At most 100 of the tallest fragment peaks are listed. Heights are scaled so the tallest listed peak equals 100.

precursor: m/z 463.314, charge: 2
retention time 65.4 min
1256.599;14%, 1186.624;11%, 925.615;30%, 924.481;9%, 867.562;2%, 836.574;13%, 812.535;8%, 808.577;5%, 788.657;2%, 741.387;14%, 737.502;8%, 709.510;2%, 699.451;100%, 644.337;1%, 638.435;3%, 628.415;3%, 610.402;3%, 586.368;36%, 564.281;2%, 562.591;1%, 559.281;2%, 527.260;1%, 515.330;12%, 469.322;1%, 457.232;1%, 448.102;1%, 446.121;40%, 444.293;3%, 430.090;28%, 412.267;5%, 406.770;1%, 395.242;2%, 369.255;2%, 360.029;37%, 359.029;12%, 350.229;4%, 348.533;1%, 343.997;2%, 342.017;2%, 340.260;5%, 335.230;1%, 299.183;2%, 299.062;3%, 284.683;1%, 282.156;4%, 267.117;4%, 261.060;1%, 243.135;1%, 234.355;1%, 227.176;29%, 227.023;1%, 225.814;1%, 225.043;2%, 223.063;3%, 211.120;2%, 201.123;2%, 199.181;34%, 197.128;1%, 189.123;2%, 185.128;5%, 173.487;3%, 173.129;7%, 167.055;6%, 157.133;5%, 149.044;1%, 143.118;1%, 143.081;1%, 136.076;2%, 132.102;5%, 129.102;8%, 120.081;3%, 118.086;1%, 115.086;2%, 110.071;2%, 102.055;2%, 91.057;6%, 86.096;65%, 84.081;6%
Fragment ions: 699.451 y7; 86.096 Imm-L/I; 586.368 y6; 199.181 a2; 925.615 precursor; 227.176 b2; 836.574 b8; 515.330 y5; 737.502 b7; 812.535 y8; 157.133 internal-LA-28; 185.128 internal-LA; 808.577 a8; 340.260 b3; 412.267 internal-LAAR; 350.229 y7^2; 444.293 y4; 638.435 b6; 299.183 internal-AAR; 115.086 internal-AA-28; 369.255 b7^2; 189.123 y2; 709.510 a7; 406.770 y8^2; 143.081 internal-AA
Best hit: LLLAARVVA (confidence 99%)
Modified residues: none
Molecular formula: C43H80N12O10
Share of listed intensity explained: 58%
Species: Homo sapiens

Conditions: Sample organism: Homo sapiens. Conditions of this sample: run type: fraction series; strain: SK-N-MC expressing HLA-A*02:01; material: cells; health: Ewing sarcoma; treatment: untreated; extract: HLA class I peptides (bb7.2 immunoprecipitation); fraction: 4. Protease treatment was omitted before the peptides were measured. The data come from Orbitrap Fusion.